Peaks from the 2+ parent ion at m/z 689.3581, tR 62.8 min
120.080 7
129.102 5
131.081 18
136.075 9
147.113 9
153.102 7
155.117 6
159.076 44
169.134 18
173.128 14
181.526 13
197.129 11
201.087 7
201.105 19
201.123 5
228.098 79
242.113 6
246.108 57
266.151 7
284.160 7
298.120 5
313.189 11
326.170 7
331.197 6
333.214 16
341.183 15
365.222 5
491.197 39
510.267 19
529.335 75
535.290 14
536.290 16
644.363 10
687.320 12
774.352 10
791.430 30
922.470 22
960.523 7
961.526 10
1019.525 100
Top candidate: SASLPMFDPVSVK
Reliability: 99%
Modified residues: none | Molecular formula: C62H100N14O19S | Mass error: +0.5 ppm | Explained intensity: 80% | Protein: Apolipoprotein B-100 (Apob, E9Q414) | Position in protein: 642-654
What each peak is: 147.113 [y1]; 333.214 [y3]; 529.335 [y5]; 644.363 [y6]; 791.430 [y7]; 922.470 [y8]; 1019.525 [y9]; 510.267 [y9++]; 159.076 [b2]; 246.108 [b3]; 129.102 [y1-H2O]; 228.098 [b3-H2O]; 341.183 [b4-H2O]; 131.081 [a2]; 169.134 [int. PV-CO]; 173.128 [int. SL-CO]; 197.129 [int. PV]; 201.123 [int. SL]; 266.151 [int. PVS-H2O]; 284.160 [int. PVS]; 491.197 [int. PMFD]; 687.320 [int. PMFDPV]; 120.080 [imm(F)]

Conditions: The sample was taken from Mus musculus. Sample conditions: material: liver extracellular matrix scaffold; genotype: wild type (Mfap2+/+ littermate); treatment: carbon tetrachloride (CCl4) injection; time: 8 weeks of CCl4; extract: decellularized insoluble matrix, in-solution digest. Digest: trypsin. Instrument = LTQ Orbitrap Elite; fragmentation = HCD.